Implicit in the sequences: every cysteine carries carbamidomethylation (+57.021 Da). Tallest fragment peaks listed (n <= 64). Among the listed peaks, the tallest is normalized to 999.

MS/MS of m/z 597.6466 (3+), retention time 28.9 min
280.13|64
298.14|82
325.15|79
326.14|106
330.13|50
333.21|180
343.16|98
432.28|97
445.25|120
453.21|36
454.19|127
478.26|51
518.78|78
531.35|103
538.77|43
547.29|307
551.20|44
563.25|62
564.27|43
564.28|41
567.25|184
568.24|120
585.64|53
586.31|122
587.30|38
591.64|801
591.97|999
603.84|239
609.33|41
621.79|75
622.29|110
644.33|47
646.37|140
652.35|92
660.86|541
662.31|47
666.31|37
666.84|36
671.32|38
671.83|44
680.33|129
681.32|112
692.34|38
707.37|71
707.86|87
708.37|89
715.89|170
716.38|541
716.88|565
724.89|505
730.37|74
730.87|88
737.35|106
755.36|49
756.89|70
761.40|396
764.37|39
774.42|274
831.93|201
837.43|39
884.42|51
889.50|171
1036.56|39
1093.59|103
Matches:
1. QDVQNLGFKDDVVSVK: almost certain, 99%
Elemental formula: C78H127N21O27
Theoretical neutral mass: 1789.9210 Da
Error: -1.7 ppm
Cleavages seen: 13 of 15
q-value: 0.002
Measured neutral mass: 1789.918 Da
Peaks accounted for: 333.21 -> y_3 +SVK, 432.28 -> y_4 +V, 531.35 -> y_5 +V, 646.37 -> y_6 +D, 761.40 -> y_7 +D, 889.50 -> y_8 +K, 445.25 -> y_8(2+), 1036.56 -> y_9 +F, 518.78 -> y_9(2+), 1093.59 -> y_10 +G, 547.29 -> y_10(2+), 603.84 -> y_11(2+) +L, 660.86 -> y_12(2+) +N, 724.89 -> y_13(2+) +Q, 774.42 -> y_14(2+) +V, 831.93 -> y_15(2+) +D, 343.16 -> b_3 +QDV, 755.36 -> b_7, 680.33 -> b_12(2+), 652.35 -> y_12-NH3(2+), 715.89 -> y_13-H2O(2+), 716.38 -> y_13-NH3(2+), 325.15 -> b_3-H2O, 326.14 -> b_3-NH3, 453.21 -> b_4-H2O, 454.19 -> b_4-NH3, 567.25 -> b_5-H2O, 568.24 -> b_5-NH3, 681.32 -> b_6-NH3, 737.35 -> b_7-H2O, 884.42 -> b_8-H2O, 564.28 -> b_10-H2O(2+), 621.79 -> b_11-H2O(2+), 671.32 -> b_12-H2O(2+), 764.37 -> b_14-H2O(2+), 591.64 -> precursor-H2O(3+), 591.97 -> precursor-NH3(3+), 330.13 -> internal-DDV, 622.29 -> b_11-H2O(2+)+i, 716.88 -> y_13-NH3(2+)+i

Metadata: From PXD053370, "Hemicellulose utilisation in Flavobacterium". The biological source of the sample is Flavobacterium sp. F52. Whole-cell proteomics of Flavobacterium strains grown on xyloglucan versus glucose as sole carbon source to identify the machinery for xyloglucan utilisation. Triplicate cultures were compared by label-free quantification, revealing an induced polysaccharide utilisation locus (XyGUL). Experimental condition: material: whole cells; medium: minimal A medium with glucose. Proteins were subjected to digestion with trypsin. Recorded on Orbitrap Fusion.